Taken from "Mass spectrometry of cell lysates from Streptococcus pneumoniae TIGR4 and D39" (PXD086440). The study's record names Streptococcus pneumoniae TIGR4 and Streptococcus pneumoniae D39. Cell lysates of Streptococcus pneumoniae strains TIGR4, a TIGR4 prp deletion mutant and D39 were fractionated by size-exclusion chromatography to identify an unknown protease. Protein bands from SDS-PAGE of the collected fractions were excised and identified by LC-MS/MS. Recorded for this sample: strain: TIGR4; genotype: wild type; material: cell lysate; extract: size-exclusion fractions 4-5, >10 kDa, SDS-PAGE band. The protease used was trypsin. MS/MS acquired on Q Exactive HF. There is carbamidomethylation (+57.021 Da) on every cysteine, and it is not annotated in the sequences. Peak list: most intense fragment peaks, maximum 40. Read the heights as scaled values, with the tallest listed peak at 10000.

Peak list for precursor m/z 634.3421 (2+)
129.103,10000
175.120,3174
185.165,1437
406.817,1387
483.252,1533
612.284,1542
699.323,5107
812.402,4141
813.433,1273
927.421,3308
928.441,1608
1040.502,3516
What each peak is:
175.12 → y1 +R
483.25 → y4 +HNG
612.28 → y5 +E
699.32 → y6 +S
812.40 → y7 +I
927.42 → y8 +D
1040.50 → y9 +I
Top candidate: KVIDISEHNGR (0.99)
Modifications: none | Explained intensity: 59% | Organism: Streptococcus pneumoniae